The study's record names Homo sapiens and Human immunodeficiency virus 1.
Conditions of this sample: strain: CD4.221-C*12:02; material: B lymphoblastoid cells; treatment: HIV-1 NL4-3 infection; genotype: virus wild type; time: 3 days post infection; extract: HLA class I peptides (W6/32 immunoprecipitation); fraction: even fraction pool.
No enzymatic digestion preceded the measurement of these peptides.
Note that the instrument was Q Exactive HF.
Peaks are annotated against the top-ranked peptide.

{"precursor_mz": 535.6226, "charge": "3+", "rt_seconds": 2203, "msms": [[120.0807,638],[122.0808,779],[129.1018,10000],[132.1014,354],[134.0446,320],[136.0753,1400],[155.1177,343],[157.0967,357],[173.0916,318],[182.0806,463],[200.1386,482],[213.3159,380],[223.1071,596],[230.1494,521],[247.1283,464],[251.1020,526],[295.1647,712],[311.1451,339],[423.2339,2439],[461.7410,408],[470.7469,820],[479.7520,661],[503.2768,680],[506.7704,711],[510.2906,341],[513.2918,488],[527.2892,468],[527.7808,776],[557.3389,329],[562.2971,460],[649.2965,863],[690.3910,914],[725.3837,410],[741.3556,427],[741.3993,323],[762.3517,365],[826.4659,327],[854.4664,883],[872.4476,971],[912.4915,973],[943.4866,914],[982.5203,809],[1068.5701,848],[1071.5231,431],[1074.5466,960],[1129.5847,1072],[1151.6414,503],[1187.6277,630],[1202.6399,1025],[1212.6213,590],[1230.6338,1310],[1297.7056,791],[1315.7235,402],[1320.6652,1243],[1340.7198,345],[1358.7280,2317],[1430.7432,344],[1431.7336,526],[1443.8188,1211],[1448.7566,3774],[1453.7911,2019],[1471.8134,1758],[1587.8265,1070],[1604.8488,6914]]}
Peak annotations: 134.0446 is y1 +D | 247.1283 is y2 +I | 1320.6652 is y10 | 1448.7566 is y11 +K | 157.0967 is b2 +GV | 854.4664 is b7 | 982.5203 is b8 +Q | 1129.5847 is b9 +F | 1230.6338 is b10 +T | 1358.7280 is b11 +K | 1471.8134 is b12 +I | 1430.7432 is y11-18 | 1431.7336 is y11-17 | 1212.6213 is b10-18 | 1340.7198 is b11-18 | 1453.7911 is b12-18 | 129.1018 is a2 | 826.4659 is a7 | 1202.6399 is a10 | 1443.8188 is a12 | 1604.8488 is precursor | 230.1494 is int TK | 120.0807 is immonium F
Peptide matches: {"GVKFREHQFTKID": 0.99}
PTMs: none; Formula: C73H113N21O20; Theoretical neutral mass: 1603.8471 Da; Explained intensity: 59%; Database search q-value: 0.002; Taxon: Homo sapiens; Precursor neutral mass: 1603.846 Da; Stretches of unproven order: G1-V2, F4-H7